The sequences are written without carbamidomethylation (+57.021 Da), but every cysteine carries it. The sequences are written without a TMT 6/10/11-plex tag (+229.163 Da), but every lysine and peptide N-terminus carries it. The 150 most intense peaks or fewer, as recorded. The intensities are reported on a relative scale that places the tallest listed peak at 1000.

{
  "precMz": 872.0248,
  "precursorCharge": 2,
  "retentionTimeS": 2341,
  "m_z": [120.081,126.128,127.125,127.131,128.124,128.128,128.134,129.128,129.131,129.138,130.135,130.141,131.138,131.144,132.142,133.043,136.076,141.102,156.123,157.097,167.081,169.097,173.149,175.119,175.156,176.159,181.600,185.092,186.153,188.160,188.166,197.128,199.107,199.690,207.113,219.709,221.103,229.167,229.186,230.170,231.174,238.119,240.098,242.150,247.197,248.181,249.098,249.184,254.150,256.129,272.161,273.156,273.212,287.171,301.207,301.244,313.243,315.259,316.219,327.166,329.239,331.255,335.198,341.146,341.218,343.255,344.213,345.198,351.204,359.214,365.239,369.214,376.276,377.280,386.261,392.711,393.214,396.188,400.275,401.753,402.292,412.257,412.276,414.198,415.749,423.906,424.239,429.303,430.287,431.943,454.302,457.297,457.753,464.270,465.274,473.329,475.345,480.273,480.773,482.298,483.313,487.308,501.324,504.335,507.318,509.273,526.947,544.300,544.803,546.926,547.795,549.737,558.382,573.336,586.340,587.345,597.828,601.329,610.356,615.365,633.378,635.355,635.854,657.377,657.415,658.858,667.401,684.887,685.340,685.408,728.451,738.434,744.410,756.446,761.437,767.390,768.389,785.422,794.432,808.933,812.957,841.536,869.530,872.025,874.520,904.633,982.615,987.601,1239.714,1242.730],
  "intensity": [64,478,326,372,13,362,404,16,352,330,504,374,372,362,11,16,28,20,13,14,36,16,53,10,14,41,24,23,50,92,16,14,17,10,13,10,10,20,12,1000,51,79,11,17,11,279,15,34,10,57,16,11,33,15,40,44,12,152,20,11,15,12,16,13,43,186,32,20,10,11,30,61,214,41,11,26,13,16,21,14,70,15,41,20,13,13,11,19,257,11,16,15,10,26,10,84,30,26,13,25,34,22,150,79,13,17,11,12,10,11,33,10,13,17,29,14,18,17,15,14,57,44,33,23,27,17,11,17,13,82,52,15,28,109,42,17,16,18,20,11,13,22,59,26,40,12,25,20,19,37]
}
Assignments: y1 +K 376.276, y2 +Q 504.335, y3 +E 633.378, y4 +Q 761.437, y5 +L 874.520, y6 +L 987.601, y8^2 +SA 573.336, y9 +P 1242.730, b1 +L 343.255, b2 +S 430.287, b3 +A 501.324, b5 +PS 685.408, b6 +A 756.446, b7 +L 869.530, b8 +L 982.615, b10 +QE 1239.714, y2-NH3 487.308, y3-H2O 615.365, y4-NH3 744.410, b2-H2O 412.276, b3-H2O 483.313, b5-H2O 667.401, b6-H2O 738.434, a1 315.259, a2 402.292, a3 473.329, a5 657.415, a6 728.451, a7 841.536, p^2 872.025, internal-SAP-H2O 238.119, internal-SAL-H2O 254.150, internal-SAP 256.129, internal-SAL 272.161, internal-APSA 327.166, internal-PSAL 369.214, internal-PSALL 482.298, internal-PSALLQ 610.356, cleaved tag 230.170, reporter ion 126.128, reporter ion 127.125, reporter ion 127.131, reporter ion 128.124, reporter ion 128.128, reporter ion 128.134, reporter ion 129.128, reporter ion 129.131, reporter ion 129.138, reporter ion 130.135, reporter ion 130.141, reporter ion 131.138, reporter ion 131.144, reporter ion+i 132.142, cleaved tag+i 231.174, y1+i 377.280
Suggested sequence: LSAPSALLQEQK - 99%
PTMs: only the fixed ones; Chemical formula: C72[13C]8H137N17[15N]2O23; Calculated mass: 1742.0344 Da; Error: +0.4 ppm; Backbone bonds with an ion: 11 of 11; Protein match: Sorbin and SH3 domain containing 1 (Sorbs1, A0ABK0LDC1); Order not fixed by the main ion series: none

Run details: The sample was obtained from Rattus norvegicus. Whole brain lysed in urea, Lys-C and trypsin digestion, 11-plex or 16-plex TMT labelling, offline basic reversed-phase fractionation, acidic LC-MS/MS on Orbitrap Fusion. Proteolysis: trypsin. Spectra were recorded on Orbitrap Fusion using HCD fragmentation.